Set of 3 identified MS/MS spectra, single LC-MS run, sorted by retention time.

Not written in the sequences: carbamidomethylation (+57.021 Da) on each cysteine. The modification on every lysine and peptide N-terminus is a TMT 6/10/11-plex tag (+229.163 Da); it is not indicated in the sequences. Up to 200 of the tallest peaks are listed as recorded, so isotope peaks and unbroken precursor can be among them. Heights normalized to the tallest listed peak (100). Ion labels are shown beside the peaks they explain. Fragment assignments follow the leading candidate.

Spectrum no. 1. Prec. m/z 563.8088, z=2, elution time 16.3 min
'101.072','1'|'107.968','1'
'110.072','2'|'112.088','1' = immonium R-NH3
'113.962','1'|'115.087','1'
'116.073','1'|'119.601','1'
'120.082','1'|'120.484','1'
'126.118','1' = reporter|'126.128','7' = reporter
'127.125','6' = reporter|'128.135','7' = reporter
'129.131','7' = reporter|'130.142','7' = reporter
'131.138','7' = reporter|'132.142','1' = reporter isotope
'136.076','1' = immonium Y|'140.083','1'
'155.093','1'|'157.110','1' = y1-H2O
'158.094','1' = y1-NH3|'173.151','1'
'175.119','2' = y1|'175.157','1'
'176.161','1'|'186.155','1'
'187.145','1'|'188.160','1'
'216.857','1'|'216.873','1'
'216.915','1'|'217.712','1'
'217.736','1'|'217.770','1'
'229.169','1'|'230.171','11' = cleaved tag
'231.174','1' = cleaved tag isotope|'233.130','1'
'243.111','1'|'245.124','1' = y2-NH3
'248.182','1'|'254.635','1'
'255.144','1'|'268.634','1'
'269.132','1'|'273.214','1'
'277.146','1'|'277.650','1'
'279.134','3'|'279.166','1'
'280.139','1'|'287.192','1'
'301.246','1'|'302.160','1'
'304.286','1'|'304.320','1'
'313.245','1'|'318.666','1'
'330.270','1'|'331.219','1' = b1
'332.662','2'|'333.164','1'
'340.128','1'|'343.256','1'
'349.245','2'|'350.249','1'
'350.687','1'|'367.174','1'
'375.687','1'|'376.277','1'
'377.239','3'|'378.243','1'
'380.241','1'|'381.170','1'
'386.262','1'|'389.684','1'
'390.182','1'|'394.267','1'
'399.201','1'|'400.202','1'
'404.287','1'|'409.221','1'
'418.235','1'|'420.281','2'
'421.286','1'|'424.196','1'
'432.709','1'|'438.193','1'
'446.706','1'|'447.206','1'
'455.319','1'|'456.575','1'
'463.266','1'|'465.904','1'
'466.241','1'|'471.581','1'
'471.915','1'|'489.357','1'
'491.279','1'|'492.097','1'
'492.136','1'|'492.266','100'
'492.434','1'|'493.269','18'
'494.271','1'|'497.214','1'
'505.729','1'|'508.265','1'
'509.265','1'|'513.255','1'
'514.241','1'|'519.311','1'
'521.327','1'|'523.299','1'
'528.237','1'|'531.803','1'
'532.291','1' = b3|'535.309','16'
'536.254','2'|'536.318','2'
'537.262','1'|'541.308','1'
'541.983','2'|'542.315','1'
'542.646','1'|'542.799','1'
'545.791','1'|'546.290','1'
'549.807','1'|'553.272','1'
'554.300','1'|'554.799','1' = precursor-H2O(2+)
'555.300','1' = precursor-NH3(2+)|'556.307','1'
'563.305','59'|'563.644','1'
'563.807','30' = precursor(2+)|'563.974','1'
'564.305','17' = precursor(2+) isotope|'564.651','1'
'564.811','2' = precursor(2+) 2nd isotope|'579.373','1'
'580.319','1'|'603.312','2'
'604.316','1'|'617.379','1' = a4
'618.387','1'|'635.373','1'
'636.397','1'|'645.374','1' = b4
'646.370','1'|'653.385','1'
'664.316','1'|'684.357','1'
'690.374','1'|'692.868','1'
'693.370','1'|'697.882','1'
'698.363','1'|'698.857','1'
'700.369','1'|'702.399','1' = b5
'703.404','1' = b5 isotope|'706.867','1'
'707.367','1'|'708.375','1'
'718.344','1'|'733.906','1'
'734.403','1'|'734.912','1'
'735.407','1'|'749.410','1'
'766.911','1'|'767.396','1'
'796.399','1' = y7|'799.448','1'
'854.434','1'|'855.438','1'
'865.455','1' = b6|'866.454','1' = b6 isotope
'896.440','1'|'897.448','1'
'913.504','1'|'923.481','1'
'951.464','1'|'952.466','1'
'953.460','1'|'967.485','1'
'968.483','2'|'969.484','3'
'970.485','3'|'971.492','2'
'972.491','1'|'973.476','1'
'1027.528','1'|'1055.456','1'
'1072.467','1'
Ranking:
#1 TSNLGYSR: 90%
Share of listed intensity explained: 28% | Bonds covered: 6 of 7 | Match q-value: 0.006 | Source protein: Zinc finger protein Pegasus (Ikzf5, A6HWW7) | Protein positions: 186-193 | Species: Rattus norvegicus | Observed mass: 1125.603 Da | Residues whose order the peaks leave open: S2-N3

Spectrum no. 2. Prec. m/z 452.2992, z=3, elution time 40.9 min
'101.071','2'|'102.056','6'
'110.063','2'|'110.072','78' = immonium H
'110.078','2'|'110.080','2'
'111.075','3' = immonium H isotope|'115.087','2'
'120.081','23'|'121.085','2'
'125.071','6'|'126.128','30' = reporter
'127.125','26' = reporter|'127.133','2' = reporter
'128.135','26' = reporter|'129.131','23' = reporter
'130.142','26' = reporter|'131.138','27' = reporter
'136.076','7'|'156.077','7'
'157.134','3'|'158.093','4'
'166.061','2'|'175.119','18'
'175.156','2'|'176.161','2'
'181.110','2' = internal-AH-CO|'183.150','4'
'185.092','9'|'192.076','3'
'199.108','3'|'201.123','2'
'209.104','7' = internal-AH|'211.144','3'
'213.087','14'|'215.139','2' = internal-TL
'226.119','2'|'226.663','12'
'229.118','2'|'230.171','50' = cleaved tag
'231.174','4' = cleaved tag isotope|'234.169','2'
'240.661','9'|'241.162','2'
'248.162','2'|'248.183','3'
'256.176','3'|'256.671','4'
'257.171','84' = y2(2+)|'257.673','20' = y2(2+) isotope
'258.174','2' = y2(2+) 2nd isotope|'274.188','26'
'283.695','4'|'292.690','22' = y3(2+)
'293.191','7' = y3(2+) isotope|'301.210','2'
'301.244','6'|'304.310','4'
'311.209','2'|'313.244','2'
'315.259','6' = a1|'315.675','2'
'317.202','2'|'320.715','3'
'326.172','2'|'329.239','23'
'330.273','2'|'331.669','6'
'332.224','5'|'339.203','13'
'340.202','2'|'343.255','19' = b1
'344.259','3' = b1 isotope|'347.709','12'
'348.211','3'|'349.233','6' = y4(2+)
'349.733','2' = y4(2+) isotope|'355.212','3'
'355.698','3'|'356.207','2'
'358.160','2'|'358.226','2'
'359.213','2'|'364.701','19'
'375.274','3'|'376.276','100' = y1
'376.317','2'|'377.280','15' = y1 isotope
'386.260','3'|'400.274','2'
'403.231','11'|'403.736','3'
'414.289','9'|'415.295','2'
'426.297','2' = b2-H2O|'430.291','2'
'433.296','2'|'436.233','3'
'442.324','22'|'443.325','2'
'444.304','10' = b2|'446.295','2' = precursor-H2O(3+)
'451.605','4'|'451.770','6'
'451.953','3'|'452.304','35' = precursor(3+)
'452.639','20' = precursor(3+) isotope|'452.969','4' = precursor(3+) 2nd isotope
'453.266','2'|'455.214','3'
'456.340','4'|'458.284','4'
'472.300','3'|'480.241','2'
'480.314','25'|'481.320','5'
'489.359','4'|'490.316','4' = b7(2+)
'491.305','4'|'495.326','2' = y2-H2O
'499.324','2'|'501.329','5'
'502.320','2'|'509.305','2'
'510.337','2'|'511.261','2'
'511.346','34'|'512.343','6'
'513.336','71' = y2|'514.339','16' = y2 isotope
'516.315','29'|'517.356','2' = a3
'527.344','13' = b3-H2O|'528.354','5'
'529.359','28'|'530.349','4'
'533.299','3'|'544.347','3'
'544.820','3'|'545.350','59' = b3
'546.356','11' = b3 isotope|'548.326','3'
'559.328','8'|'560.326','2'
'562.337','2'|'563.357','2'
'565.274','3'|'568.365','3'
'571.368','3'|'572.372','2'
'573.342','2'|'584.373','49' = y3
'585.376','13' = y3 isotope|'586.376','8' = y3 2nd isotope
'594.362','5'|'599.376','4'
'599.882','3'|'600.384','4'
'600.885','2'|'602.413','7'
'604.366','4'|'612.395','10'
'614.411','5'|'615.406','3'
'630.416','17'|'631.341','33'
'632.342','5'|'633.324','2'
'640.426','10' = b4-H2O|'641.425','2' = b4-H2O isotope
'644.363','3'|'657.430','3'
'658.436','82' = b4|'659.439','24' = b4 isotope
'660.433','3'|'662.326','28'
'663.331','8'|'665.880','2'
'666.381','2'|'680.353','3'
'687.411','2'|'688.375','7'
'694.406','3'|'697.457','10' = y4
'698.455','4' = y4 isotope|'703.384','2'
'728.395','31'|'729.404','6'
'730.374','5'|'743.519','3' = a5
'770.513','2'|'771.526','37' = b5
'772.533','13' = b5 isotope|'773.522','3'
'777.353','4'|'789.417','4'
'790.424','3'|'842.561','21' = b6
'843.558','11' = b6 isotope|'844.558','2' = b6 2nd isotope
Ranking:
#1 LTTLLAHK: 99%
Share of listed intensity explained: 57% | Bonds covered: 7 of 7 | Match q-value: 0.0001 | Observed mass: 1353.876 Da | Residues whose order the peaks leave open: none
Apparently also in the isolation window: VLSTPDLEVR, 3+, precursor 453.27. Ions: 175.119 = y1, 274.188 = y2, 403.231 = y3, 442.324 = b2, 516.315 = y4, 529.359 = b3, 631.341 = y5, 728.395 = y6

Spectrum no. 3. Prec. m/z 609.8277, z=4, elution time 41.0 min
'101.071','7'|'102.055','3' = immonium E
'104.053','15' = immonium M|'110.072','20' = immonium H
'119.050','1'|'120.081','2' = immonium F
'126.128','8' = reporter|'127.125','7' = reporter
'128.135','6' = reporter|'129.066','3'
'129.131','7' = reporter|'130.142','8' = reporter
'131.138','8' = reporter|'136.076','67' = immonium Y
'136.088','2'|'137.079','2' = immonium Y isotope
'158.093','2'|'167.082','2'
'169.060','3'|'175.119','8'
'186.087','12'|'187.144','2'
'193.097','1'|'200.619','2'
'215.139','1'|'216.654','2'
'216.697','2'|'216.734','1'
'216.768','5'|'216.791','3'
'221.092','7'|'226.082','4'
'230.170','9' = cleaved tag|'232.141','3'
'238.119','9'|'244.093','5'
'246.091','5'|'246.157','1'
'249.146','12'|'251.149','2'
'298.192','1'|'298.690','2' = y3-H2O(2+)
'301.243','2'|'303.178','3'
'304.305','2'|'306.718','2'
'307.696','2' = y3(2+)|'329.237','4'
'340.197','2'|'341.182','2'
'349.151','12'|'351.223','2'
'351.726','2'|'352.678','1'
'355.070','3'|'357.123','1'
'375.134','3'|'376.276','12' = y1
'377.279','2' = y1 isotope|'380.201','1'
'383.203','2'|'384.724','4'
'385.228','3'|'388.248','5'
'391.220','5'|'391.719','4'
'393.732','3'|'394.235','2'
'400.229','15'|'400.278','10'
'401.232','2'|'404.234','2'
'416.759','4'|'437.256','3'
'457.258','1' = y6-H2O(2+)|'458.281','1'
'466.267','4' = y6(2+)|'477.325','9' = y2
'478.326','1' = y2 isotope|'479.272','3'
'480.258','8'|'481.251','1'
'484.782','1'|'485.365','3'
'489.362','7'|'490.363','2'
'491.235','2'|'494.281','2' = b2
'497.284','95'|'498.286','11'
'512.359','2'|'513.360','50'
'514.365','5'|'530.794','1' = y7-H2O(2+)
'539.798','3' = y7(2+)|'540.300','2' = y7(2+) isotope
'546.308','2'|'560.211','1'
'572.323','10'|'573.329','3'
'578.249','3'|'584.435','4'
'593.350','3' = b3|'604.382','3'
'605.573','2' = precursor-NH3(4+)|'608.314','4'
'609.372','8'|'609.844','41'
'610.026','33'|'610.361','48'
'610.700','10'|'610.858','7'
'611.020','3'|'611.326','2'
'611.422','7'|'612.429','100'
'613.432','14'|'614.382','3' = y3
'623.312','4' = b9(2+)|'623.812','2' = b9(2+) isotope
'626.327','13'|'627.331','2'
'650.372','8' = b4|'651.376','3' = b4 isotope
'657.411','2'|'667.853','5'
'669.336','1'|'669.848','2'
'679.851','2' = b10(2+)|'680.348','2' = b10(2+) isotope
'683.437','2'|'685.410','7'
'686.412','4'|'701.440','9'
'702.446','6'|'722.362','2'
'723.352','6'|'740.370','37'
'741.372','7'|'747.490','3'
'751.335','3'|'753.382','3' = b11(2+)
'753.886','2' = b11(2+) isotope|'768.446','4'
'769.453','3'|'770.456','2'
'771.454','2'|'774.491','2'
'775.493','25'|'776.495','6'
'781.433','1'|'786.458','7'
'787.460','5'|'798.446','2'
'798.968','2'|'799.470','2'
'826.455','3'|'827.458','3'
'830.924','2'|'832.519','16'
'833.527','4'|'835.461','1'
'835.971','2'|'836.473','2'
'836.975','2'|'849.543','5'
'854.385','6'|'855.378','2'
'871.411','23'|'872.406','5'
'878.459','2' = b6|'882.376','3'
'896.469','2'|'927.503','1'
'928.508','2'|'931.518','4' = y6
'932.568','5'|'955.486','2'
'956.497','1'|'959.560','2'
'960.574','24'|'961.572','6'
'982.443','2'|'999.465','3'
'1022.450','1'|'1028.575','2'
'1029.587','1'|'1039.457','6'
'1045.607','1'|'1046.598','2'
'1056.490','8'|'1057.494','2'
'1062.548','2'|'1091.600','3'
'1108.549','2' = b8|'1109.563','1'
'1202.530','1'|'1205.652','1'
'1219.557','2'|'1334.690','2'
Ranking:
#1 TYVGPMTEHLFPGYHTK: 99%
Share of listed intensity explained: 19% | Bonds covered: 11 of 16 | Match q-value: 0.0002 | Source protein: Multifunctional procollagen lysine hydroxylase and glycosyltransferase LH3 (Plod3, Q5U367) | Protein positions: 632-648 | Species: Rattus norvegicus | Observed mass: 2435.282 Da | Residues whose order the peaks leave open: T1-Y2, P5-M6, T7-E8, P12-Y14

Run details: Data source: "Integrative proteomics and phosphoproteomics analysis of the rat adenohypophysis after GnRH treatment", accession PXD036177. The material is from Rattus norvegicus. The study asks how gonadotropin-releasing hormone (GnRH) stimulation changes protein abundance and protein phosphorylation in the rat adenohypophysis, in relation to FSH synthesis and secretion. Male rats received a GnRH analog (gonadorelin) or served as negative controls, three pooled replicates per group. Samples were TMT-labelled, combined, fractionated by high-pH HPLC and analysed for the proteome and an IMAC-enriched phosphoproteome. Conditions of this sample: material: adenohypophysis; multiplexed conditions: negative control and GnRH (gonadorelin) treated. The protein sample was treated with trypsin for digestion. Instrument: Q Exactive HF; fragmentation: HCD.